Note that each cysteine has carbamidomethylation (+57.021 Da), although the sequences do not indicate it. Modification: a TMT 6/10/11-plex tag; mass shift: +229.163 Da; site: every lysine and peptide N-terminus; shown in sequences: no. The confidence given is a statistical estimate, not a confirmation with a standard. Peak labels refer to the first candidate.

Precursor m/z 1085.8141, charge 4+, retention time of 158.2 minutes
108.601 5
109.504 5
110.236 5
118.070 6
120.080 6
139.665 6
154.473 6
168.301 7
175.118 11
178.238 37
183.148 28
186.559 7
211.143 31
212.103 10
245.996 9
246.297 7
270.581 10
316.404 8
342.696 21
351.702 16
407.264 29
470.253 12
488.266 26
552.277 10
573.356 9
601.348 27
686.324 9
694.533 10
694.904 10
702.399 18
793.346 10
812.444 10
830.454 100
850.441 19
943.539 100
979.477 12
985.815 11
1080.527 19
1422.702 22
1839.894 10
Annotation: 175.118: y1, 183.148: internal IP-28, 211.143: internal IP, 212.103: internal PN, 470.253: b3-18, 488.266: b3, 552.277: y4, 573.356: a4, 601.348: b4, 702.399: b5, 812.444: b6-18, 830.454: b6, 850.441: y7, 943.539: b7, 979.477: y8, 1080.527: y9, 1839.894: y16
Likeliest peptide: NGSITQIPILTMPNDDITHPIPDLTGYITEGQIYVDR, very likely
Modifications: only the fixed ones
Calculated monoisotopic mass: 4339.2249 Da
Precursor mass error: +0.6 ppm
Precursor neutral mass: 4339.227 Da

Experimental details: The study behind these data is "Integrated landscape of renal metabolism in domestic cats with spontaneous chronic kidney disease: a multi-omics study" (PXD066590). The specimen is from Felis catus. Sample conditions: material: kidney cortex. Protein cleavage by trypsin. Instrument for these spectra: Orbitrap Fusion Lumos.